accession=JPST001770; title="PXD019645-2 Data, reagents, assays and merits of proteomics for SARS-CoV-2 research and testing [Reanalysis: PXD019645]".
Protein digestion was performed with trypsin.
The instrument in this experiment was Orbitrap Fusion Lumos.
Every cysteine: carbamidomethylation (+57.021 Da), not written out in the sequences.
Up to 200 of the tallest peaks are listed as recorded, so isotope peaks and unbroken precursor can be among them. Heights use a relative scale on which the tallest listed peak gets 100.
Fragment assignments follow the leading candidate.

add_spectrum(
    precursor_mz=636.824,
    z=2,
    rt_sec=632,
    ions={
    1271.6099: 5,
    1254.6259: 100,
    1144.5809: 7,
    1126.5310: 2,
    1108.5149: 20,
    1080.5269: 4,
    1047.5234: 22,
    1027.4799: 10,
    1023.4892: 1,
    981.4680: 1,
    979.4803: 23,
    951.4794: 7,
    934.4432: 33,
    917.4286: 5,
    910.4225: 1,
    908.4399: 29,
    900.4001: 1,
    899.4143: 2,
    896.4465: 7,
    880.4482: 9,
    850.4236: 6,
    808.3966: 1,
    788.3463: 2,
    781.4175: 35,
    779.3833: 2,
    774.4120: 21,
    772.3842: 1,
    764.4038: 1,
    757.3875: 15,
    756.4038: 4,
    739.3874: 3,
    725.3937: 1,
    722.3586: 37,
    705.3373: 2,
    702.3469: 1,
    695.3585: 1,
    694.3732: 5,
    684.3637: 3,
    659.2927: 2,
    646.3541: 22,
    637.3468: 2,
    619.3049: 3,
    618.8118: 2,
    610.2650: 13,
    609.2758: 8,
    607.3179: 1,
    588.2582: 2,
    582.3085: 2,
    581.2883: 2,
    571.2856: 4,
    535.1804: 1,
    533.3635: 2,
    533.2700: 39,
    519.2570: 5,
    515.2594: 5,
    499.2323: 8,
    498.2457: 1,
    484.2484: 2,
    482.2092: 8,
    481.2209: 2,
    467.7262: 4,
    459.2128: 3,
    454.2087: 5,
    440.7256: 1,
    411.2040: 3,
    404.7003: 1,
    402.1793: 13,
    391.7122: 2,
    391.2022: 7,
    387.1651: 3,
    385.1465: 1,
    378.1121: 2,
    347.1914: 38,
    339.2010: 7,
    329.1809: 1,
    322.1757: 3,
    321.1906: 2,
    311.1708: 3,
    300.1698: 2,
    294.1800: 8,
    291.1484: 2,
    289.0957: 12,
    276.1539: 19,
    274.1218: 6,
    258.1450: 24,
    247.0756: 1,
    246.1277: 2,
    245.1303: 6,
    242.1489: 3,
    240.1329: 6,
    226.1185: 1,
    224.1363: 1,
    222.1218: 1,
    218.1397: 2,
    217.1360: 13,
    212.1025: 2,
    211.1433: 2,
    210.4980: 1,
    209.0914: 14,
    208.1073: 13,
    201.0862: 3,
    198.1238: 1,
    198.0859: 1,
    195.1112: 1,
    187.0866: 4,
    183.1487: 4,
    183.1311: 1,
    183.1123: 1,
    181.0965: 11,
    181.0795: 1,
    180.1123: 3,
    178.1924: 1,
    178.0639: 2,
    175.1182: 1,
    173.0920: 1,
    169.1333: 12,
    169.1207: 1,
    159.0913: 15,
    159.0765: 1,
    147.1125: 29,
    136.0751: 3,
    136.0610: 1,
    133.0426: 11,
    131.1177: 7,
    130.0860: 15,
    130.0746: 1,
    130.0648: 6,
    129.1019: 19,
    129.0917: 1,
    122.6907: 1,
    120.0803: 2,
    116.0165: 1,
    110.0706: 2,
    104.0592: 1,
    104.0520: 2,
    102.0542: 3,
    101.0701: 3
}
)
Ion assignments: y1 at 147.1125 | y2 at 276.1539 | y3 at 347.1914 | y4 at 533.2700 | y5 at 646.3541 | y6 at 774.4120 | y7 at 934.4432 | y7++ at 467.7262 | y8 at 1047.5234 | y9 at 1144.5809 | b2 at 226.1185 | b3 at 339.2010 | b4 at 499.2323 | b9 at 1126.5310 | y1-H2O at 129.1019 | y1-NH3 at 130.0860 | y2-H2O at 258.1450 | y3-H2O at 329.1809 | y4-H2O at 515.2594 | y6-H2O at 756.4038 | y6-NH3 at 757.3875 | y7-NH3++ at 459.2128 | b2-H2O at 208.1073 | b2-NH3 at 209.0914 | b3-H2O at 321.1906 | b3-NH3 at 322.1757 | b4-H2O at 481.2209 | b4-NH3 at 482.2092 | b5-H2O at 609.2758 | b5-NH3 at 610.2650 | b6-H2O at 722.3586 | b7-H2O at 908.4399 | b8-H2O at 979.4803 | b9-H2O at 1108.5149 | a1 at 101.0701 | a2 at 198.1238 | AE-CO internal at 173.0920 | PL-CO internal at 183.1487 | AE internal at 201.0862 | PL internal at 211.1433 | QL internal at 242.1489 | LC-CO internal at 246.1277 | LC internal at 274.1218 | CQ internal at 289.0957 | LW internal at 300.1698 | WAE internal at 387.1651 | LCQ internal at 402.1793 | CQLW internal at 588.2582 | E immonium at 102.0542 | C(cam) immonium at 133.0426 | W immonium at 159.0913
Call: QPLCQLWAEK
How sure: 99%
Intensity explained: 61%
Bonds covered: 9 of 9
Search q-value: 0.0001
Observed mass: 1271.633 Da
Order taken from the database: none